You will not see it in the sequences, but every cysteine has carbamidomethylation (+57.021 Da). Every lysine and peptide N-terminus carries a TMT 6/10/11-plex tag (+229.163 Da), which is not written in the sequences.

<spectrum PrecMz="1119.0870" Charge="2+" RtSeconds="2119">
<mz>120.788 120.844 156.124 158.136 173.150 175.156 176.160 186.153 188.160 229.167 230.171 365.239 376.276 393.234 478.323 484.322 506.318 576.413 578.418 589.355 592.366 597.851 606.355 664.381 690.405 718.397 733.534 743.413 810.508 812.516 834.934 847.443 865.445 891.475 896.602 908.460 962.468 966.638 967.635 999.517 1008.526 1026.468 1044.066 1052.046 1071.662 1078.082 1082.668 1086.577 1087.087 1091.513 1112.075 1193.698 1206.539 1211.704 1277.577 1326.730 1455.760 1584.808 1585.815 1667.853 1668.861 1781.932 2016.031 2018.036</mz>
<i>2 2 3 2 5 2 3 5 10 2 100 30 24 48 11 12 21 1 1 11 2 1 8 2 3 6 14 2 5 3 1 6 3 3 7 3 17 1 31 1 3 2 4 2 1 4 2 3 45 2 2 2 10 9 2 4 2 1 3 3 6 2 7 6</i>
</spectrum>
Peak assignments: 376.276 (y(1)+ +K), 733.534 (y(2)+ +K), 896.602 (y(3)+ +Y), 967.635 (y(4)+ +A), 1082.668 (y(5)+ +D), 1211.704 (y(6)+ +E), 606.355 (y(6)++), 1326.730 (y(7)+ +D), 1584.808 (y(9)+ +EE), 393.234 (b(1)+ +Y), 506.318 (b(2)+ +L), 1026.468 (b(6)+), 1193.698 (y(6)-H2O+), 1667.853 (y(10)-CH4SO+), 589.355 (b(3)-CH4SO+), 718.397 (b(4)-CH4SO+), 847.443 (b(5)-CH4SO+), 962.468 (b(6)-CH4SO+), 1091.513 (b(7)-CH4SO+), 1206.539 (b(8)-CH4SO+), 1277.577 (b(9)-CH4SO+), 365.239 (a(1)+), 478.323 (a(2)+), 1087.087 (precursor-CH4SO++), 592.366 (AYK internal), 230.171 (whole tag), 1585.815 (y(9)+ M+1), 1668.861 (y(10)-CH4SO+ M+1)
Top hit: YLM[Oxidation]EEDEDAYKK
Posterior probability: 0.99
Could also be: none
Modifications: oxidation on M3; Formula: C91[13C]12H160N17[15N]3O32S; Monoisotopic mass: 2236.1542 Da; Error: +2.4 ppm; Backbone bonds with an ion: 10 of 11; Protein: Large ribosomal subunit protein uL18 (Rpl5, P47962); Protein positions: 210-221; Species: Mus musculus; Neutral mass: 2236.159 Da; Residues the ladder does not order: none

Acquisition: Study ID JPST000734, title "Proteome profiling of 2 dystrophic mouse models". Sample species: Mus musculus. Conditions of this sample: strain: C57BL/6 background; material: tibialis anterior muscle; health: mixed: healthy and Duchenne muscular dystrophy models; multiplexed genotypes: wild type, mdx, mdx52 (3 mice each); fraction: IEF fraction 36. Enzyme used for proteolysis: trypsin. Instrument = Q Exactive; fragmentation = HCD.